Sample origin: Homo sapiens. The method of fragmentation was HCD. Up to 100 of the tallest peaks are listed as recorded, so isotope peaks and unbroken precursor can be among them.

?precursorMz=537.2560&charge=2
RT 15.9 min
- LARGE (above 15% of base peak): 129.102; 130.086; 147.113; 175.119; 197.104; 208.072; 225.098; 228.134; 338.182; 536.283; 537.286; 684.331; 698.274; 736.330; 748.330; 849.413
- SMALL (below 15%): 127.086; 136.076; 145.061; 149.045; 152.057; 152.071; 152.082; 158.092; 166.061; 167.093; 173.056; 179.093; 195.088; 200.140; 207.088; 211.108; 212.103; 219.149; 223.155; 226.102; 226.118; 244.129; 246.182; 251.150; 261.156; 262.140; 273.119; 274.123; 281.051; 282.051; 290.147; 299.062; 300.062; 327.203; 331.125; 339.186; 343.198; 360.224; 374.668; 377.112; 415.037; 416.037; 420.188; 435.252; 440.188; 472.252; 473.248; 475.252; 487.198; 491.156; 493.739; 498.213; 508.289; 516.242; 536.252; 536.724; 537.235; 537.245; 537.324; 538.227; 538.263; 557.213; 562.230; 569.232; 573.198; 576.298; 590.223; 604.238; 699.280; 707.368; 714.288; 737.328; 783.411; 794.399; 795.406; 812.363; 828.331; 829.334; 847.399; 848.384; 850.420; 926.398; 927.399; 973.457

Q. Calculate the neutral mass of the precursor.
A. It is 1072.497 Da, since (m/z − 1.00728) × 2 gives that value.

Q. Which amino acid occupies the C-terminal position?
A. Lysine [K].

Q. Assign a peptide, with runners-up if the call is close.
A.
#1 SHIC[+57.0215]TDNVK	99%

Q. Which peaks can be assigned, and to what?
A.
y1-H2O: 129.102
y1-NH3: 130.086
y1: 147.113
a2: 197.104
b2-H2O: 207.088
b2: 225.098
b2 iso1: 226.102
y2: 246.182
int. TDN: 331.125
b3: 338.182
b3 iso1: 339.186
y3-NH3: 343.198
y3: 360.224
int. C[+57.0215]TD: 377.112
y4: 475.252
int. C[+57.0215]TDN: 491.156
y8^2: 493.739
b4: 498.213
y5: 576.298
b6: 714.288
y6: 736.330
y6 iso1: 737.328
b7: 828.331
b7 iso1: 829.334
y7: 849.413
y7 iso1: 850.420
Looks chimeric with: VQVPNM[+15.9949]QDK/2 at m/z 537.77, with b2 228.134, y2 262.140, b3 327.203, y4 537.235, y6 748.330, y7 847.399